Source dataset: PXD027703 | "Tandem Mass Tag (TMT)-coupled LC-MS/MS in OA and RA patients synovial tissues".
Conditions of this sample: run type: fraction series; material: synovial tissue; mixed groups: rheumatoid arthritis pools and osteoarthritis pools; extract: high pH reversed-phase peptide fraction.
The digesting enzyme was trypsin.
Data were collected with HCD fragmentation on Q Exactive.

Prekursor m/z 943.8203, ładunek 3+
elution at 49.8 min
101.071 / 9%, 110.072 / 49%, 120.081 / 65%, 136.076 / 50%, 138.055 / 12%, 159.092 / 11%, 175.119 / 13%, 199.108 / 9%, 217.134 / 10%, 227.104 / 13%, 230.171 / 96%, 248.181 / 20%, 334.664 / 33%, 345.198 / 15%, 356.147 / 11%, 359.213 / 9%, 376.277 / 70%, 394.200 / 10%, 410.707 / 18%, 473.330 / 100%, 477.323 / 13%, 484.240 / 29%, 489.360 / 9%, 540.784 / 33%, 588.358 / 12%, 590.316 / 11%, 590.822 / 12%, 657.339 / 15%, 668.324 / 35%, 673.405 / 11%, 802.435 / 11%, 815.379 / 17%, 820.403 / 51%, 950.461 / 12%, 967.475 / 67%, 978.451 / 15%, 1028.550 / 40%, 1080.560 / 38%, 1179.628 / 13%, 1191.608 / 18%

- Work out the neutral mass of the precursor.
  It comes to 2828.439 Da, via (m/z − 1.00728) × 3.

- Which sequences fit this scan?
  1. (+229.16)-DPNTYFIVGTAMVYPEEAEPK(+229.16) | 99%

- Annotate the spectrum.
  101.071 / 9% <unassigned>, 110.072 / 49% <unassigned>, 120.081 / 65% <F immonium>, 136.076 / 50% <Y immonium>, 138.055 / 12% <unassigned>, 159.092 / 11% <unassigned>, 175.119 / 13% <unassigned>, 199.108 / 9% <PE-CO internal>, 217.134 / 10% <unassigned>, 227.104 / 13% <PE internal>, 230.171 / 96% <cleaved tag>, 248.181 / 20% <unassigned>, 334.664 / 33% <unassigned>, 345.198 / 15% <b1>, 356.147 / 11% <PEE internal>, 359.213 / 9% <unassigned>, 376.277 / 70% <y1>, 394.200 / 10% <unassigned>, 410.707 / 18% <unassigned>, 473.330 / 100% <y2>, 477.323 / 13% <unassigned>, 484.240 / 29% <unassigned>, 489.360 / 9% <unassigned>, 540.784 / 33% <unassigned>, 588.358 / 12% <unassigned>, 590.316 / 11% <unassigned>, 590.822 / 12% <unassigned>, 657.339 / 15% <b4>, 668.324 / 35% <unassigned>, 673.405 / 11% <y4>, 802.435 / 11% <unassigned>, 815.379 / 17% <unassigned>, 820.403 / 51% <b5>, 950.461 / 12% <unassigned>, 967.475 / 67% <b6>, 978.451 / 15% <unassigned>, 1028.550 / 40% <y7>, 1080.560 / 38% <b7>, 1179.628 / 13% <b8>, 1191.608 / 18% <y8>